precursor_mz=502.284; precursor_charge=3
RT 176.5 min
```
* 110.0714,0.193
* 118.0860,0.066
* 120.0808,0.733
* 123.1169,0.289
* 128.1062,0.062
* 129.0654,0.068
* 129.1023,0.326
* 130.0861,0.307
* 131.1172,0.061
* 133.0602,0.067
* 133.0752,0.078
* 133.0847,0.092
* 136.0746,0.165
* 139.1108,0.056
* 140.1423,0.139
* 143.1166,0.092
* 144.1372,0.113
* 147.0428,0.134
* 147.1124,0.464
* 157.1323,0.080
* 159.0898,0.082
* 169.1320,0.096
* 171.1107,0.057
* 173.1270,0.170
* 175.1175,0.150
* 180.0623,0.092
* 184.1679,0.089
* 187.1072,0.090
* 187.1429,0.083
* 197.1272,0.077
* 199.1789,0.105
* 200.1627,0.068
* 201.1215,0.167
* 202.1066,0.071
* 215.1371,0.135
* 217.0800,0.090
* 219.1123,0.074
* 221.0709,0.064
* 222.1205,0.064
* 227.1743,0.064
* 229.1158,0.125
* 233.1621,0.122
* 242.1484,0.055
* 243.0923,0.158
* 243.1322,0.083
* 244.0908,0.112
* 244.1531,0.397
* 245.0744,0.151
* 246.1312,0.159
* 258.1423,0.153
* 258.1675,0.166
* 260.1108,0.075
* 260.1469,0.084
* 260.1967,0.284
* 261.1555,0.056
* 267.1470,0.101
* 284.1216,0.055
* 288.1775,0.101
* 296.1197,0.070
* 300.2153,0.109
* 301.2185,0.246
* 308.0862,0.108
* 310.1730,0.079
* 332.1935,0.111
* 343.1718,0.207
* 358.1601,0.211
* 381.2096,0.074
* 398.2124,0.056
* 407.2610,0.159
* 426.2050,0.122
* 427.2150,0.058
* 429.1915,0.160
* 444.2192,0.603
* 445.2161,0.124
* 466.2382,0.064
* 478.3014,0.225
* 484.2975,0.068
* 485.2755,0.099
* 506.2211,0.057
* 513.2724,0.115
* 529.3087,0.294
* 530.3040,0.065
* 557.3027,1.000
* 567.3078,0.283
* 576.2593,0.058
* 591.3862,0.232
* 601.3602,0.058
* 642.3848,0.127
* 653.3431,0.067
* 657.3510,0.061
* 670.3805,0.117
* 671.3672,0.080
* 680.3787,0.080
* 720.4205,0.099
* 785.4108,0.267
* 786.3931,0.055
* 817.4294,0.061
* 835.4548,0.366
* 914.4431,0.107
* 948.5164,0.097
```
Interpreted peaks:
- y1, 147.1124
- y2, 260.1967
- y3, 407.2610
- y4, 478.3014
- y5, 591.3862
- y6, 720.4205
- y7, 835.4548
- b3, 343.1718
- b4, 444.2192
- b5, 557.3027
- b6, 670.3805
- b7, 785.4108
- y1-H2O, 129.1023
- y1-NH3, 130.0861
- b4-H2O, 426.2050
- a5, 529.3087
- int LAF, 332.1935
- int LDE, 358.1601
- imm. F, 120.0808
Interpretation: RADTLLDELAFLK (confidence 99%)
PTMs: none
Molecular formula: C68H113N17O21
Monoisotopic mass: 1503.8297 Da
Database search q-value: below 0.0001
From protein: Neurofilament light polypeptide (neflb, Q29RE8)
Residues: 205-217
Organism: Danio rerio
Neutral mass: 1503.830 Da
Residues the ladder does not order: R1-D3

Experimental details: The origin of the sample is Danio rerio. Proteolysis: trypsin. The peptides were measured on Q Exactive.